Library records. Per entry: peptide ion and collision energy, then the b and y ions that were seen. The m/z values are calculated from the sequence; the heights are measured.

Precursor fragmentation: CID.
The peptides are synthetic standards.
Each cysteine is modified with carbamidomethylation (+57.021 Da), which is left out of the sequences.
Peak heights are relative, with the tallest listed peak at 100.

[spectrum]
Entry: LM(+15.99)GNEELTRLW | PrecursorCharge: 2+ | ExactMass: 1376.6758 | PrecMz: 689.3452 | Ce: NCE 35
mz | RA | Annotation
----- | ----- | -----
205.0972 | 8 | y1
261.1267 | 8 | b2
318.1812 | 21 | y2
432.1911 | 5 | b4
474.2823 | 47 | y3
530.7582 | 46 | b9(2+)
559.2855 | 2 | y9(2+)
561.2337 | 10 | b5
575.3300 | 47 | y4
587.3002 | 100 | b10(2+)
632.8032 | 14 | y10(2+)
803.3604 | 9 | b7
817.4567 | 26 | y6
904.4081 | 6 | b8
946.4993 | 10 | y7
1060.5092 | 37 | b9
1117.5636 | 57 | y9
1173.5933 | 20 | b10
1264.5990 | 1 | y10

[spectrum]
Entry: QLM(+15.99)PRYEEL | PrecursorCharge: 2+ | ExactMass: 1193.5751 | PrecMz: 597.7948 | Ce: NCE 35
mz | RA | Annotation
----- | ----- | -----
242.1499 | 17 | b2
261.1445 | 14 | y2
389.1853 | 12 | b3
390.1871 | 5 | y3
467.7262 | 60 | b7(2+)
477.2235 | 14 | y7(2+)
486.2381 | 5 | b4
532.2475 | 83 | b8(2+)
533.7655 | 14 | y8(2+)
553.2504 | 48 | y4
709.3515 | 7 | y5
805.4025 | 5 | b6
806.4043 | 100 | y6
934.4451 | 14 | b7
953.4397 | 17 | y7

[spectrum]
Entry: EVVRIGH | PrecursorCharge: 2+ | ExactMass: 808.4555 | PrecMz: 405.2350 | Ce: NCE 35
mz | RA | Annotation
----- | ----- | -----
156.0768 | 54 | y1
213.0982 | 33 | y2
229.1183 | 20 | b2
241.6453 | 13 | y4(2+)
291.1795 | 16 | y5(2+)
299.1896 | 4 | b5(2+)
326.1823 | 26 | y3
328.1867 | 16 | b3
340.7137 | 17 | y6(2+)
482.2834 | 40 | y4
484.2878 | 18 | b4
581.3518 | 100 | y5
597.3719 | 14 | b5
654.3933 | 41 | b6
680.4202 | 2 | y6

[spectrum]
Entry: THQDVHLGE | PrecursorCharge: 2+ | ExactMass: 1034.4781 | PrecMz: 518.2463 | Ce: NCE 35
mz | RA | Annotation
----- | ----- | -----
148.0604 | 1 | y1
205.0819 | 5 | y2
239.1139 | 75 | b2
318.1660 | 20 | y3
359.6670 | 72 | b6(2+)
367.1725 | 14 | b3
416.2090 | 100 | b7(2+)
444.7198 | 51 | b8(2+)
455.2249 | 16 | y4
467.7225 | 40 | y8(2+)
482.1994 | 58 | b4
554.2933 | 54 | y5
581.2678 | 21 | b5
669.3203 | 14 | y6
718.3267 | 47 | b6
797.3788 | 82 | y7
831.4108 | 5 | b7

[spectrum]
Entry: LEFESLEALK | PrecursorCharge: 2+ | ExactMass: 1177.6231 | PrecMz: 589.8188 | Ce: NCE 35
mz | RA | Annotation
----- | ----- | -----
243.1339 | 28 | b2
260.1969 | 1 | y2
331.2340 | 4 | y3
390.2024 | 5 | b3
460.2766 | 8 | y4
468.7555 | 12 | y8(2+)
519.2449 | 6 | b4
573.3607 | 5 | y5
606.2770 | 1 | b5
660.3926 | 18 | y6
719.3610 | 2 | b6
789.4352 | 16 | y7
848.4036 | 2 | b7
919.4407 | 3 | b8
936.5037 | 100 | y8
1032.5248 | 6 | b9
1065.5463 | 4 | y9